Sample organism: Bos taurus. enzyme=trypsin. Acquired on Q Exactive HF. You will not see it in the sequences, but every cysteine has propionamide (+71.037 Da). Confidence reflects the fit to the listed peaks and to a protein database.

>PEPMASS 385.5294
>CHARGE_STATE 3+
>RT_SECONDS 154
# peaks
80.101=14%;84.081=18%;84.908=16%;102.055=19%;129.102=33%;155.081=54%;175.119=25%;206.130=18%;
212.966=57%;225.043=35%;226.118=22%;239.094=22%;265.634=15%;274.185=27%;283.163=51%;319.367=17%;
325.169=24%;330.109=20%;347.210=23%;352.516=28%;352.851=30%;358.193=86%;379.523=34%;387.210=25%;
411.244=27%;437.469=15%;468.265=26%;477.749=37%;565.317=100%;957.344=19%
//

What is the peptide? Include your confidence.
EAM[Oxidation]NKPGHVR [almost certain]

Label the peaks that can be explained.
84.081,imm(K-17)
102.055,a1
155.081,int. PG
175.119,y1
274.185,y2
283.163,y5^2
330.109,b3-18
347.210,y6^2
379.523,precursor-18^3
411.244,y3
468.265,y4
477.749,y8^2
565.317,y5

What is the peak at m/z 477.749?
m/z 477.749 is identified as y8^2, representing the last 8 residues (MNKPGHVR), charge 2+.

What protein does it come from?
Dihydrofolate reductase (DHFR, P00376), residues 124 to 133.

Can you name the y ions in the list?
y1, y2, y3, y4, y5, y6 and y8.